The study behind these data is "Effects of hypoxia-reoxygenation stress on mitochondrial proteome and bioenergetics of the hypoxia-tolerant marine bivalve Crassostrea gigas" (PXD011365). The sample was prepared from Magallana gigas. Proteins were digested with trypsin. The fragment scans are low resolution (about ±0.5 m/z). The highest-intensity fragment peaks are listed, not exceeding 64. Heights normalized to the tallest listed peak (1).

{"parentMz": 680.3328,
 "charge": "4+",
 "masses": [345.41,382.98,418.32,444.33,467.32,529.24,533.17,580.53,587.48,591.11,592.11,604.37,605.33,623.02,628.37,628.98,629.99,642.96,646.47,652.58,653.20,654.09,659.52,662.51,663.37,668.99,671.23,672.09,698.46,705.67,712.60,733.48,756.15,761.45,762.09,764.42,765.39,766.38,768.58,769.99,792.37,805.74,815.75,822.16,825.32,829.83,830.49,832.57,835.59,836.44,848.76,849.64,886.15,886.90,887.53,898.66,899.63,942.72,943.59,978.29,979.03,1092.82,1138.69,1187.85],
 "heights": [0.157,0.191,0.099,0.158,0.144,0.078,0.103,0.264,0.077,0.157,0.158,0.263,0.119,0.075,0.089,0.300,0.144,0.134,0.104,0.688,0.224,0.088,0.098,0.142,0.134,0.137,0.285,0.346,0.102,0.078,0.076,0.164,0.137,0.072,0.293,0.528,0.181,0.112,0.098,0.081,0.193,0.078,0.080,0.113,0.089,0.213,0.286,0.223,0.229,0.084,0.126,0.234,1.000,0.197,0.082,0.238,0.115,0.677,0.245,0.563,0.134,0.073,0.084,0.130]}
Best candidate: SLVILQGDHNHPDSEQIAC(+57.02)C(+57.02)VIGR (90%)
Formula: C113H184N36O38S2; Backbone bonds with an ion: 7 of 23; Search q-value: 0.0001; Stretches of unproven order: S1-E15, I22-R24
Annotated peaks: 345.41 (y3) | 444.33 (y4) | 604.37 (y5) | 764.42 (y6) | 835.59 (y7) | 418.32 (y7^2) | 822.16 (b15^2) | 886.15 (b16^2) | 942.72 (b17^2) | 628.98 (b17^3) | 978.29 (b18^2) | 652.58 (b18^3) | 1187.85 (b21^2) | 587.48 (y5-17) | 605.33 (y5 M+1) | 765.39 (y6 M+1) | 836.44 (y7 M+1)